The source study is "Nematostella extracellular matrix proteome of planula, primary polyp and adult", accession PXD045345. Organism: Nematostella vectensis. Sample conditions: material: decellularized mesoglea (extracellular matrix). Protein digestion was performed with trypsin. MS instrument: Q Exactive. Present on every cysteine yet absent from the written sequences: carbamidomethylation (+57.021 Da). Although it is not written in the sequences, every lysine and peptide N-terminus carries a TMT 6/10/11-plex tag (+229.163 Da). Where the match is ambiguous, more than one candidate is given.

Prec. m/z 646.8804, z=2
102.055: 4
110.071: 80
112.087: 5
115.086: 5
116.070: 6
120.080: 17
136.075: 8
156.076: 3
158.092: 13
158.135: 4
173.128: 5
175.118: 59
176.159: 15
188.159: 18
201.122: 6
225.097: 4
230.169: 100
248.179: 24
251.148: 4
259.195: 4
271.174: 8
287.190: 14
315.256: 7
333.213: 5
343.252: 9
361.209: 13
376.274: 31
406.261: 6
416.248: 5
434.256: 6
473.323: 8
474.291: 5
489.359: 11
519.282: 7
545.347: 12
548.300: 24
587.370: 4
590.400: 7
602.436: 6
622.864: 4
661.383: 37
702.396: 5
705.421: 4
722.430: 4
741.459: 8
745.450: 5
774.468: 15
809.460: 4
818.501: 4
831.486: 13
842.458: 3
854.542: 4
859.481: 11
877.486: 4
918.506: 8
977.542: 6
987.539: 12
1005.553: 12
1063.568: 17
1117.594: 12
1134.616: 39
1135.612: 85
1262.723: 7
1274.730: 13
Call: GFNLIGSSIR - 0.80 / GFNLLGSSIR - 0.20
These differ only by I and L, which have the same mass.
Matched peaks, taking the likeliest candidate:
- 175.118: y(1)
- 519.282: y(5)
- 745.450: y(7)
- 287.190: b(1)
- 434.256: b(2)
- 548.300: b(3)
- 661.383: b(4)
- 774.468: b(5)
- 831.486: b(6)
- 918.506: b(7)
- 1005.553: b(8)
- 158.092: y(1)-NH3
- 271.174: y(2)-NH3
- 842.458: y(8)-NH3
- 416.248: b(2)-H2O
- 987.539: b(8)-H2O
- 259.195: a(1)
- 406.261: a(2)
- 112.087: imm R-NH3
- 120.080: imm F
- 230.169: intact tag